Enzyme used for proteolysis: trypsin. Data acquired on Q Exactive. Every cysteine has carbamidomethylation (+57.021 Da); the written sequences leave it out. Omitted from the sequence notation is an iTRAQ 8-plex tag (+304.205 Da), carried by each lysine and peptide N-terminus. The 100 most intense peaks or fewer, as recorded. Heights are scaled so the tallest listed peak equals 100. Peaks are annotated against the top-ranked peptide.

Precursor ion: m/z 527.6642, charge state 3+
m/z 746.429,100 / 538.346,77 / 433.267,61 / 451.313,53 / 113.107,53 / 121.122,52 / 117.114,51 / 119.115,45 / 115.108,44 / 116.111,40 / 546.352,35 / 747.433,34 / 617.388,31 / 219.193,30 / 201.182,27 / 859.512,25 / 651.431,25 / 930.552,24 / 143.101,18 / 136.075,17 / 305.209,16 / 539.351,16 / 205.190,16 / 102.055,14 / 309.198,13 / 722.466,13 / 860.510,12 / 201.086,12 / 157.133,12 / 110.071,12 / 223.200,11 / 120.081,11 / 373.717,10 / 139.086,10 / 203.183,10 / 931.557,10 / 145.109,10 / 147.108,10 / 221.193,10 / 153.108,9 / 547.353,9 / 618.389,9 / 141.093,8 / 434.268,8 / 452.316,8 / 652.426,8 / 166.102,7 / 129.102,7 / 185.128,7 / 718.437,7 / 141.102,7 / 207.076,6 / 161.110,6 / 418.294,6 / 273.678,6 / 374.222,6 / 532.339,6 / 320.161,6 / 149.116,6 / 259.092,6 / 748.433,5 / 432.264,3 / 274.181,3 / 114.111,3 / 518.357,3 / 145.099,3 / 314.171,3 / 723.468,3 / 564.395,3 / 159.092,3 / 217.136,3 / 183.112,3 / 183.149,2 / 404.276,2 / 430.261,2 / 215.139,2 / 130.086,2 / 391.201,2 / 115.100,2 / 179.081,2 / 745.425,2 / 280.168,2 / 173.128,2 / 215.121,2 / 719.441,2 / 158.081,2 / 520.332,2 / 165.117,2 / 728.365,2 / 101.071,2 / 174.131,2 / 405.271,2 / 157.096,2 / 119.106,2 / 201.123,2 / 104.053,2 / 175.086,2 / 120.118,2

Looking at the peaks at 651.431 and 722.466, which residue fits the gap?
A residue mass of 71.037, that of alanine (A), matches the observed gap of 71.035.

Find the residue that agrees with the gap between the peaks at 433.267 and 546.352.
The gap is 113.085, which matches leucine or isoleucine (L/I), residue mass 113.084.

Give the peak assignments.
[(451.313, "y1 +K"), (538.346, "y2 +S"), (651.431, "y3 +I"), (722.466, "y4 +A"), (433.267, "b1 +Q"), (546.352, "b2 +L"), (617.388, "b3 +A"), (746.429, "b4 +E"), (859.512, "b5 +L"), (930.552, "b6 +A"), (520.332, "y2-H2O"), (405.271, "a1"), (518.357, "a2"), (718.437, "a4"), (157.133, "int LA-CO"), (173.128, "int IS-CO"), (183.112, "int IS-H2O"), (185.128, "int LA"), (201.086, "int AE"), (201.123, "int IS"), (314.171, "int LAE"), (101.071, "immonium Q"), (102.055, "immonium E"), (305.209, "tag ion"), (113.107, "tag reporter"), (114.111, "tag reporter"), (115.108, "tag reporter"), (116.111, "tag reporter"), (117.114, "tag reporter"), (119.106, "tag reporter"), (119.115, "tag reporter"), (120.118, "tag reporter"), (121.122, "tag reporter"), (434.268, "b1+i"), (452.316, "y1+i"), (539.351, "y2+i"), (547.353, "b2+i"), (618.389, "b3+i"), (719.441, "a4+i"), (723.468, "y4+i"), (747.433, "b4+i"), (748.433, "b4+2i"), (860.510, "b5+i"), (931.557, "b6+i")]

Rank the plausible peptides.
#1 QLAELAISK: 0.99

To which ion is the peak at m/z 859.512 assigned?
You are looking at b5 at m/z 859.512, which corresponds to the first 5 residues (QLAEL), charge 1+.

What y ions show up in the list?
y1, y2, y3 and y4.

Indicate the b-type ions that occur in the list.
b1, b2, b3, b4, b5 and b6.

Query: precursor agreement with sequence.
A theoretical m/z of 527.6659 puts the error at -3.2 ppm.